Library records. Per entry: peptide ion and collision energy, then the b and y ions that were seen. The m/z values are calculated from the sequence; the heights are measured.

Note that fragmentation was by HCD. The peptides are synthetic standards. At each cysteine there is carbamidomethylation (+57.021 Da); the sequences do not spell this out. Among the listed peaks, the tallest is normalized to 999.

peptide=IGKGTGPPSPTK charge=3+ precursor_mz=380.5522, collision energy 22
514.298 / 999 b6
529.298 / 966 y5
513.783 / 902 y11^2
345.213 / 196 y3
313.679 / 163 y6^2
306.179 / 132 b7^2
432.245 / 128 y4
841.441 / 54 y9
485.272 / 46 y10^2
626.351 / 39 y6
147.113 / 28 y1
683.372 / 26 y7
611.351 / 21 b7
171.113 / 19 b2
354.706 / 18 b8^2
257.653 / 18 b6^2
248.160 / 18 y2
398.222 / 18 b9^2
265.153 / 17 y5^2
457.277 / 16 b5
342.190 / 10 y7^2
784.420 / 9 y8
173.110 / 8 y3^2
795.436 / 7 b9
299.208 / 6 b3
356.229 / 6 b4
229.142 / 2 b5^2

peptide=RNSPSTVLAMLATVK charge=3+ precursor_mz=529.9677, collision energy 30
733.428 / 999 y7
742.384 / 854 b7
643.316 / 653 b6
662.391 / 566 y6
846.512 / 535 y8
531.350 / 297 y5
147.113 / 277 y1
418.266 / 227 y4
371.696 / 147 b7^2
347.229 / 117 y3
428.238 / 114 b8^2
855.468 / 113 b8
463.756 / 94 b9^2
926.505 / 87 b9
246.181 / 50 y2
945.580 / 48 y9
542.268 / 47 b5
716.397 / 34 y14^2
1057.546 / 30 b10
529.277 / 29 b10^2
358.183 / 25 b3

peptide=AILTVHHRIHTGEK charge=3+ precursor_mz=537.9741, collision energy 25
714.397 / 999 y12^2
657.855 / 350 y11^2
185.128 / 245 b2
557.797 / 87 y9^2
607.331 / 81 y10^2
489.267 / 41 y8^2
733.405 / 39 b13^2
298.213 / 29 b3
770.939 / 24 y13^2
147.113 / 20 y1
399.260 / 12 b4
434.225 / 11 y4
420.738 / 11 y7^2
635.388 / 9 b6
977.528 / 8 y8
464.777 / 6 b8^2
684.367 / 5 y6
571.283 / 5 y5
521.319 / 4 b9^2
772.446 / 4 b7
333.177 / 3 y3
668.883 / 3 b12^2